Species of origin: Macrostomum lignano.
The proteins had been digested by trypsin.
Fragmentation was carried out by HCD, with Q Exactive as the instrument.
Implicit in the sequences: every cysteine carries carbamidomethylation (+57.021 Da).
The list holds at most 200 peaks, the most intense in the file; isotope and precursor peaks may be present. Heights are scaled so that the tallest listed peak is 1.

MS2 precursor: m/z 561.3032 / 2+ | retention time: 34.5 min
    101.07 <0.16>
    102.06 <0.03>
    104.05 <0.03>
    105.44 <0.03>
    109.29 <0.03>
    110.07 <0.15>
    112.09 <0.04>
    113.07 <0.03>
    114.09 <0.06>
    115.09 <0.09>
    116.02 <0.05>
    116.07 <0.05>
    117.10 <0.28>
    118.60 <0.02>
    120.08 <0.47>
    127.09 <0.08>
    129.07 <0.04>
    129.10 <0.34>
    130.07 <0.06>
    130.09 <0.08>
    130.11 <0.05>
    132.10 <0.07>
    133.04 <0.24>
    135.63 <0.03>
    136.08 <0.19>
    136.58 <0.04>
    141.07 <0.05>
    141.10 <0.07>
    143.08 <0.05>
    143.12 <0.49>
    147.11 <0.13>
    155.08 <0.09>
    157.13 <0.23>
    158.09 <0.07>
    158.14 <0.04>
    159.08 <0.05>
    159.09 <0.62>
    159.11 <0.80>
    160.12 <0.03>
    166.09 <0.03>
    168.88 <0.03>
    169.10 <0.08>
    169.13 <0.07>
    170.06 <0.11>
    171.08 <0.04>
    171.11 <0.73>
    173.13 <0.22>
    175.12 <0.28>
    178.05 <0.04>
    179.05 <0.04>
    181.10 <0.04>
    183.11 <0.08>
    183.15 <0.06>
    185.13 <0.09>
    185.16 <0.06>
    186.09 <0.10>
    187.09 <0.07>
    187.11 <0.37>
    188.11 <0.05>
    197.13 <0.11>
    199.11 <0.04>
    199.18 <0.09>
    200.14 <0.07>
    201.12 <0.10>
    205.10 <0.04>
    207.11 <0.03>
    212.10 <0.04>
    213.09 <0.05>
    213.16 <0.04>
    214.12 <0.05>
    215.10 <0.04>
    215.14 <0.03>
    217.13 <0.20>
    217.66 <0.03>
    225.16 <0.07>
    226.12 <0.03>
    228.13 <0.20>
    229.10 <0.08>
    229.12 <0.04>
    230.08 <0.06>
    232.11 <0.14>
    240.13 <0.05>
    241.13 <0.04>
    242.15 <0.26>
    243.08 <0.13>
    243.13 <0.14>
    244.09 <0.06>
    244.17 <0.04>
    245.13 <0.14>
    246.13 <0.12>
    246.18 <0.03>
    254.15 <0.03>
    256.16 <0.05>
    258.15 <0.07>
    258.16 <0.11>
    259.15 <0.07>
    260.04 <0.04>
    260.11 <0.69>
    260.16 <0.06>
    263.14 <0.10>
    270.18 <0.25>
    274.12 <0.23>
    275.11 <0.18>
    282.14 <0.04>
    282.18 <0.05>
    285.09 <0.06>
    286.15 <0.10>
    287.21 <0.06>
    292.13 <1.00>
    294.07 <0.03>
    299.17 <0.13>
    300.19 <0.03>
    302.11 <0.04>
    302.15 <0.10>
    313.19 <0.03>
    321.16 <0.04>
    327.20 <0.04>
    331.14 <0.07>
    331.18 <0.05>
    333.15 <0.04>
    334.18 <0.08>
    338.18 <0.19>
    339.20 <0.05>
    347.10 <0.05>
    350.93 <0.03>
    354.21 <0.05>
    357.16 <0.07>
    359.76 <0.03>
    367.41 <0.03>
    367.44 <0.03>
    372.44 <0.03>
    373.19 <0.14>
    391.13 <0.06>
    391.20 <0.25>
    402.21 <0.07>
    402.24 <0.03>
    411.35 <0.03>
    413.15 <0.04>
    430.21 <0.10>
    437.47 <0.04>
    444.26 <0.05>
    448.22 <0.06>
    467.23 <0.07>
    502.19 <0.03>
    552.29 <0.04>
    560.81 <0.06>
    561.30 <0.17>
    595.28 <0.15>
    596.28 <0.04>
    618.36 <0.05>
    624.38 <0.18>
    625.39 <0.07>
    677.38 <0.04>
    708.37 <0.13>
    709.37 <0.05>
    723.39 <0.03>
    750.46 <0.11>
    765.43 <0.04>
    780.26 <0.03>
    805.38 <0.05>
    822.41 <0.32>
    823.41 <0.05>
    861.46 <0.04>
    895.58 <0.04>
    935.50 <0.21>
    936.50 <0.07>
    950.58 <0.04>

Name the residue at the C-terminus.
Arginine, symbol R.

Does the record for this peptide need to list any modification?
None.

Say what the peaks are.
175.12 (y1 +R); 338.18 (y2 +Y); 467.23 (y3 +E); 595.28 (y4 +Q); 708.37 (y5 +L); 822.41 (y6 +N); 935.50 (y7 +I); 187.11 (b2 +SV); 300.19 (b3 +I); 158.09 (y1-NH3); 321.16 (y2-NH3); 169.10 (b2-H2O); 282.18 (b3-H2O); 159.11 (a2); 561.30 (prec^2); 101.07 (Imm-Q); 102.06 (Imm-E); 112.09 (Imm-R-NH3); 136.08 (Imm-Y); 160.12 (a2 iso1); 188.11 (b2 iso1); 596.28 (y4 iso1); 709.37 (y5 iso1); 936.50 (y7 iso1)

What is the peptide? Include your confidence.
1) SVINLQEYR: very high, 99%

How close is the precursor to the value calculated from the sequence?
Calc. m/z 561.3011, error +3.7 ppm.

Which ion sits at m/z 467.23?
The ion y3 gives the peak at m/z 467.23; it corresponds to the last 3 residues (EYR), charge 1+.

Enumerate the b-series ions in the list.
b2 and b3.